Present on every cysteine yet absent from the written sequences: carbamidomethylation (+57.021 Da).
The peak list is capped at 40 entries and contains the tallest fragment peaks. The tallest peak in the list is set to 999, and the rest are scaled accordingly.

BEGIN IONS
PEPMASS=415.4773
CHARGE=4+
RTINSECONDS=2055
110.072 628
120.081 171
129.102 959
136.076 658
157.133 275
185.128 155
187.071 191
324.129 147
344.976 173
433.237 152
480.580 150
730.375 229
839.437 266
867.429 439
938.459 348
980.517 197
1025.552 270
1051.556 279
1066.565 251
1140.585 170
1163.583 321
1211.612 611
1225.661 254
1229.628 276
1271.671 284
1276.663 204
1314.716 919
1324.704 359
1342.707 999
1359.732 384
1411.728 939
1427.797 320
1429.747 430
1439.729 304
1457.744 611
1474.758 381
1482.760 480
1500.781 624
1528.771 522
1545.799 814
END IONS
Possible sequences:
1. IADHIRHHAKYLNA - highly likely
Monoisotopic mass: 1657.8801 Da
Matched intensity: 47%
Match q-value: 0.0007
Taxon: Mus musculus
Fragment annotation: 110.072 [immonium H], 136.076 [immonium Y], 157.133 [a2], 185.128 [b2], 187.071 [y2-NH3], 324.129 [int. ADH], 980.517 [b8], 1051.556 [b9], 1314.716 [a11], 1324.704 [b11-H2O], 1342.707 [b11], 1359.732 [y11], 1457.744 [y12-NH3], 1474.758 [y12], 1528.771 [y13-NH3], 1545.799 [y13]

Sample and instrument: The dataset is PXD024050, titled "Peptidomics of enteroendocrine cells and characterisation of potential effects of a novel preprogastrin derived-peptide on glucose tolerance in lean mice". The origin of the sample is Mus musculus. There was no protease digestion in this experiment. Spectrometer: Q Exactive.